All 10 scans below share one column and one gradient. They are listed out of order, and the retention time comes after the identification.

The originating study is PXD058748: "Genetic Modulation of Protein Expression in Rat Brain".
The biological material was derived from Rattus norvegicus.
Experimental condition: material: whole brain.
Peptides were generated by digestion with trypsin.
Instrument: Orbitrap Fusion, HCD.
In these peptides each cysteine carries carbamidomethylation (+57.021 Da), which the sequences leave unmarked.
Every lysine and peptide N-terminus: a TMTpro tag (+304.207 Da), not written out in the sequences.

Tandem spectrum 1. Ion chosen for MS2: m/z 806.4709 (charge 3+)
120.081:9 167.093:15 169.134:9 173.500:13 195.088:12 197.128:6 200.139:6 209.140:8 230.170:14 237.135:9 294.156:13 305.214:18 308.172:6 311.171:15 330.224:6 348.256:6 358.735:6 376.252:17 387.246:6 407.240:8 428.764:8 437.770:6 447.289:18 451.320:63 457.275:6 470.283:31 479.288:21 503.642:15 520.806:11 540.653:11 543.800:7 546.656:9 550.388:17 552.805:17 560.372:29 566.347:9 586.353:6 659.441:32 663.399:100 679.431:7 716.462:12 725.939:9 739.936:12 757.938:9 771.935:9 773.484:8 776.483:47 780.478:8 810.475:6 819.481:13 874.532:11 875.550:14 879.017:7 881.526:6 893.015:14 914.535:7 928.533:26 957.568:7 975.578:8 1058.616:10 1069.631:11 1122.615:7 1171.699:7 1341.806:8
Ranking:
1. AALVGGTTM[+15.9949]IIGHVLPDK, 99%
Identified fragments:
167.09	internal GH-CO
195.09	internal GH
209.14	internal HV-CO
237.14	internal HV
294.16	internal GHV
305.21	tag ion
308.17	internal IGH
348.26	a1
376.25	b1
407.24	internal IGHV
447.29	b2
451.32	y1
560.37	b3
566.35	y2
659.44	b4
663.40	y3
716.46	b5
771.94	b13^2+
773.48	b6
776.48	y4
874.53	b7
875.55	y5
957.57	b8-H2O
975.58	b8
1058.62	b9-CH4SO
1069.63	y7
1122.62	b9
1171.70	b10-CH4SO
1341.81	b12-CH4SO
Eluted at 91.3 min

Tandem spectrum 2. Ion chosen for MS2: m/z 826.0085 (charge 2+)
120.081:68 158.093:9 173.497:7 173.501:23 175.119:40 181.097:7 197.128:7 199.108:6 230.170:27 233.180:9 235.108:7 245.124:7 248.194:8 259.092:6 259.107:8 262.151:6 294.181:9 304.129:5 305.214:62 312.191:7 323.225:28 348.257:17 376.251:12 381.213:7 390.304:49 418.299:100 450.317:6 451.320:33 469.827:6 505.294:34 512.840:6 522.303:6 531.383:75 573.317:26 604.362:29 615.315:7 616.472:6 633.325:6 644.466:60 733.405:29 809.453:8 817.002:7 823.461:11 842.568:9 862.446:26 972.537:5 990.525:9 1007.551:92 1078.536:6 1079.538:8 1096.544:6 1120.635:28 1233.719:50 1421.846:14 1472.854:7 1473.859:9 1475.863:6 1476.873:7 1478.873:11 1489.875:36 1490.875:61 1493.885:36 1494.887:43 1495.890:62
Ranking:
1. ILLPTLSSFISR, 99%
Identified fragments:
120.08	immonium F
158.09	y1-NH3
175.12	y1
181.10	internal PT-H2O
199.11	internal PT
235.11	internal SF
245.12	y2-NH3
262.15	y2
294.18	internal LPT-H2O
305.21	tag ion
312.19	internal LPT
390.30	a1
418.30	b1
522.30	y4
531.38	b2
616.47	a3
633.33	internal PTLSSF
644.47	b3
809.45	y7
817.00	prec-H2O^2+
842.57	b5
990.53	y9-NH3
1007.55	y9
1120.64	y10
1233.72	y11
Eluted at 99.2 min

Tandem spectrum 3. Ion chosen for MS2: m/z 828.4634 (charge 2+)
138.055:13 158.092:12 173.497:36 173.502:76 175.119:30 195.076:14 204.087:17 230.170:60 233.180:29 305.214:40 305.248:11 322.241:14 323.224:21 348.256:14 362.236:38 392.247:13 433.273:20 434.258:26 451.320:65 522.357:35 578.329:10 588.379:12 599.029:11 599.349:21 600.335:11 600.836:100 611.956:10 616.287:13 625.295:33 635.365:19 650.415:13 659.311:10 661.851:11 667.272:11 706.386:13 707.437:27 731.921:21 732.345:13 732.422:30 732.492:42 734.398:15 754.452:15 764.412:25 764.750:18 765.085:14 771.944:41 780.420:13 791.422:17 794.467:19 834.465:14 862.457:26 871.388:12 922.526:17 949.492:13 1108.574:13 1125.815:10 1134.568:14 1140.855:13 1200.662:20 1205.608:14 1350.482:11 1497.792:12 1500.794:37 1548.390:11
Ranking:
1. GPSSTGASGQAK, 99%
Identified fragments:
305.21	tag ion
362.24	b1
451.32	y1
522.36	y2
650.42	y3
707.44	y4
734.40	b5
791.42	b6
794.47	y5
834.47	a7
862.46	b7
922.53	y7
949.49	b8
1134.57	b10
1205.61	b11
Eluted at 15.1 min

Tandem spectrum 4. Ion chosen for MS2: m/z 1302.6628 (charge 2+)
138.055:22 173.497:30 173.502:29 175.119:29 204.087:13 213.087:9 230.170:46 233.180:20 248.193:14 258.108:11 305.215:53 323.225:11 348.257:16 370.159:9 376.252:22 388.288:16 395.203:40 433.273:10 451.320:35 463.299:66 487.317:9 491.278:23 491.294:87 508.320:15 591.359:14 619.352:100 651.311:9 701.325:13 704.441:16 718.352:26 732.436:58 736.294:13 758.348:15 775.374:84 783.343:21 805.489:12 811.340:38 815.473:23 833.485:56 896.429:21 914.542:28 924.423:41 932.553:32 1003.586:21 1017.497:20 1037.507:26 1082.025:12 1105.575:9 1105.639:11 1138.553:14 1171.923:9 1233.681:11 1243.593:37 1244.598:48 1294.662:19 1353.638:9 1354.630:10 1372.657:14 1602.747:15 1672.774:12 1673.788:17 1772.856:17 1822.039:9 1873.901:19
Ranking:
1. WQLTVATEQPELEGPPEGYR, 99%
Identified fragments:
175.12	y1
258.11	internal EQ
305.22	tag ion
395.20	y3
463.30	a1
491.29	b1
591.36	a2
619.35	b2
701.33	y6-NH3
704.44	a3
718.35	y6
732.44	b3
758.35	y7-NH3
775.37	y7
805.49	a4
815.47	b4-H2O
833.49	b4
914.54	b5-H2O
932.55	b5
1003.59	b6
1017.50	y9
1233.68	b8
1243.59	y11
1244.60	y11 isotope
1353.64	y12-H2O
1354.63	y12-NH3
1672.77	y15
1673.79	y15 isotope
Eluted at 86.6 min

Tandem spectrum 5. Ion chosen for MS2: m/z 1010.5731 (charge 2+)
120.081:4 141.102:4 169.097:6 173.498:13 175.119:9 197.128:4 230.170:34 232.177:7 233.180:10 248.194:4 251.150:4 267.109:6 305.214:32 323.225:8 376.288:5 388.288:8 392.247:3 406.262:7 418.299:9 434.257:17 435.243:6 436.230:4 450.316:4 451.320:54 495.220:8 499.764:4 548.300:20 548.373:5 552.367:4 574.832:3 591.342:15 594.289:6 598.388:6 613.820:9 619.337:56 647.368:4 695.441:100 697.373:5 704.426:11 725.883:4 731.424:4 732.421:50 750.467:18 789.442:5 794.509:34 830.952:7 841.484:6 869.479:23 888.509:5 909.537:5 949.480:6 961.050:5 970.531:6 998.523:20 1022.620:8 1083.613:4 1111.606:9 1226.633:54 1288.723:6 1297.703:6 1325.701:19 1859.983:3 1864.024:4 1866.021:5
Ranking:
1. ENALHELDVPFK, 99%
Identified fragments:
120.08	immonium F
197.13	internal VP
251.15	internal LH
267.11	internal HE
305.21	tag ion
406.26	a1
434.26	b1
436.23	internal NALH
451.32	y1
495.22	internal HELD
499.76	b6^2+
548.30	b2
591.34	a3
598.39	y2
613.82	b8^2+
619.34	b3
695.44	y3
704.43	a4
732.42	b4
794.51	y4
841.48	a5
869.48	b5
909.54	y5
970.53	a6
998.52	b6
1022.62	y6
1083.61	a7
1111.61	b7
1226.63	b8
1288.72	y8
1297.70	a9
1325.70	b9
Eluted at 78.6 min

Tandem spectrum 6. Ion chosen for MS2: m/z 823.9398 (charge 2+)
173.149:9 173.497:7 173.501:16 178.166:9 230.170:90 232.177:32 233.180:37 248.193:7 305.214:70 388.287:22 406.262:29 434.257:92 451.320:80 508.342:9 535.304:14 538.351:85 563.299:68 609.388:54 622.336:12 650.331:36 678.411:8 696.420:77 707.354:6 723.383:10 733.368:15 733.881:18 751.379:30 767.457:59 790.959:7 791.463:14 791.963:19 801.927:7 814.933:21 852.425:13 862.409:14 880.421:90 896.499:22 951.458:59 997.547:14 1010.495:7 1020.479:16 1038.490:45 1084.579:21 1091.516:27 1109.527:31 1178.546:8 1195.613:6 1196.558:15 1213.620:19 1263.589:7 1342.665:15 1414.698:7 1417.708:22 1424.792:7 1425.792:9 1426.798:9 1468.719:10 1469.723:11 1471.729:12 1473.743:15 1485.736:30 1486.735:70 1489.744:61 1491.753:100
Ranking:
1. EESTEASASK, 99%
Identified fragments:
305.21	tag ion
406.26	a1
434.26	b1
451.32	y1
535.30	a2
538.35	y2
563.30	b2
609.39	y3
622.34	a3
650.33	b3
678.41	y4-H2O
696.42	y4
723.38	a4
733.37	b4-H2O
751.38	b4
767.46	y5
814.93	prec-H2O^2+
852.43	a5
862.41	b5-H2O
880.42	b5
896.50	y6
951.46	b6
997.55	y7
1010.50	a7
1020.48	b7-H2O
1038.49	b7
1084.58	y8
1091.52	b8-H2O
1109.53	b8
1178.55	b9-H2O
1195.61	y9-H2O
1196.56	b9
1213.62	y9
Eluted at 15.6 min

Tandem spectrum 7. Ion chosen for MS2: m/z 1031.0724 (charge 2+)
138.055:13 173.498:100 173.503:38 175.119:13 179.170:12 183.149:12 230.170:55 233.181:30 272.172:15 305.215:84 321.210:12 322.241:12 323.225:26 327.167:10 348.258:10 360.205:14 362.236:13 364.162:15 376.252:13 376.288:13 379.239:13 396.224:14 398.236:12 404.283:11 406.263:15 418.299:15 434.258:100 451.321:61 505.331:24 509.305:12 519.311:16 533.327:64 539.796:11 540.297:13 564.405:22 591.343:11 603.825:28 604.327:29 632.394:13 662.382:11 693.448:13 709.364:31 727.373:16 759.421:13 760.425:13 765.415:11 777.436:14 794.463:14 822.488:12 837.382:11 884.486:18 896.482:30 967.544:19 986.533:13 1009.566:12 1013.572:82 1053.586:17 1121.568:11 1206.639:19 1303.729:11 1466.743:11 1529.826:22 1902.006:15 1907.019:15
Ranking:
1. EVPEHITEEELK, 99%
Identified fragments:
305.22	tag ion
364.16	internal PEH
406.26	a1
434.26	b1
451.32	y1
505.33	a2
533.33	b2
564.41	y2
693.45	y3
759.42	b4
822.49	y4
896.48	b5
1009.57	b6
Eluted at 50.3 min

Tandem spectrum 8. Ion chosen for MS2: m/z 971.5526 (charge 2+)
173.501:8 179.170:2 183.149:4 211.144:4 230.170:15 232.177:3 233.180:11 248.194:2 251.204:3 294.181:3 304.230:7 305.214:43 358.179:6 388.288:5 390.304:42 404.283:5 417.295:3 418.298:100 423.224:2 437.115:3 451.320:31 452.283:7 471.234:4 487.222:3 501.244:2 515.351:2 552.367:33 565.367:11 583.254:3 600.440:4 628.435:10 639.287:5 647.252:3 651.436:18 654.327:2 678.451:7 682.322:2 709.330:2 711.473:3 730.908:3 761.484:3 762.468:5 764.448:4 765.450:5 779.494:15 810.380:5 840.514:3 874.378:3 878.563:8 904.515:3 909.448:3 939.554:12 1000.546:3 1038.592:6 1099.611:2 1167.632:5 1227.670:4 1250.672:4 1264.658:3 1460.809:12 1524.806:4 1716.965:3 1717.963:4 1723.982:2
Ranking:
1. LPLM[+15.9949]ECVQVTK, 99%
Identified fragments:
183.15	internal PL-CO
211.14	internal PL
305.21	tag ion
358.18	internal PLM[+15.9949]
390.30	a1
418.30	b1
437.12	internal M[+15.9949]EC
451.32	y1
487.22	internal PLM[+15.9949]E
515.35	b2
552.37	y2
600.44	a3
628.44	b3
647.25	internal PLM[+15.9949]EC
651.44	y3
711.47	b4-CH4SO
761.48	y4-H2O
762.47	y4-NH3
779.49	y4
840.51	b5-CH4SO
878.56	y5
904.52	b5
939.55	prec-CH4SO^2+
1000.55	b6-CH4SO
1038.59	y6
1099.61	b7-CH4SO
1167.63	y7
1227.67	b8-CH4SO
1250.67	y8-CH4SO
1460.81	y10-CH4SO
1524.81	y10
Eluted at 72.0 min

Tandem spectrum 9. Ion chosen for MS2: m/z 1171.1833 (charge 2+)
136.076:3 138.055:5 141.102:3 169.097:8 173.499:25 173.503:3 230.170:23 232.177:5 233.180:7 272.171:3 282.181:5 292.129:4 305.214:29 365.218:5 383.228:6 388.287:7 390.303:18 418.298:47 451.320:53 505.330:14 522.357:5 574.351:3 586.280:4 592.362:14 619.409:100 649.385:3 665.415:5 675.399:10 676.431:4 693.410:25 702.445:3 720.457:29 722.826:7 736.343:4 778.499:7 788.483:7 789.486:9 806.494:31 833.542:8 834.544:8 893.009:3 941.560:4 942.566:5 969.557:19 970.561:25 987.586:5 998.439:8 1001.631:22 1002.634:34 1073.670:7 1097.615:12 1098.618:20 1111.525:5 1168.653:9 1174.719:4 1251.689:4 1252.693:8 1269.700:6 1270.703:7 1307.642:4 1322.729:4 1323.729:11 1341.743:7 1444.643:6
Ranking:
1. ISSTLYQATAPALTPAK, 99%
Identified fragments:
136.08	immonium Y
141.10	internal AP-CO
169.10	internal AP
282.18	internal PAL
292.13	internal YQ
305.21	tag ion
383.23	internal PALT
390.30	a1
418.30	b1
451.32	y1
505.33	b2
522.36	y2
574.35	b3-H2O
592.36	b3
619.41	y3
665.42	a4
675.40	b4-H2O
693.41	b4
702.45	y4-H2O
720.46	y4
778.50	a5
788.48	b5-H2O
806.49	b5
833.54	y5
834.54	y5 isotope
941.56	a6
942.57	a6 isotope
969.56	b6
1001.63	y7
1097.62	b7
1168.65	b8
1251.69	b9-H2O
1269.70	b9
1270.70	b9 isotope
1322.73	b10-H2O
Eluted at 84.6 min

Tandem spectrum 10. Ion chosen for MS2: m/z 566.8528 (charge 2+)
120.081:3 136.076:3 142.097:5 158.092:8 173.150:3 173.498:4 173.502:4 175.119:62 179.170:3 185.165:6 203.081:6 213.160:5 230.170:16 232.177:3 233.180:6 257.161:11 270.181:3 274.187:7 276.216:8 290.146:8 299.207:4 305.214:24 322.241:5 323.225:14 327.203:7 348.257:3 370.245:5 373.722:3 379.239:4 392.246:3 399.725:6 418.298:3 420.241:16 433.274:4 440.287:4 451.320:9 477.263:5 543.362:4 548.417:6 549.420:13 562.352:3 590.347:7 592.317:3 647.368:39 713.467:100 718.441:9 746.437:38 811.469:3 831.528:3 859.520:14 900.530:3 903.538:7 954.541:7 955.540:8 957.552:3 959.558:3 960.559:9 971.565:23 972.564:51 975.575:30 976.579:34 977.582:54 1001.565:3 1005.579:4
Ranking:
1. DGLGVIVR, 99%
Identified fragments:
158.09	y1-NH3
175.12	y1
185.17	internal VI-CO
213.16	internal VI
257.16	y2-NH3
270.18	internal LGV
274.19	y2
305.21	tag ion
327.20	internal GLGV
370.25	y3-NH3
392.25	a1
420.24	b1
477.26	b2
543.36	y5
562.35	a3
590.35	b3
647.37	b4
713.47	y7
718.44	a5
746.44	b5
831.53	a6
859.52	b6
Eluted at 48.7 min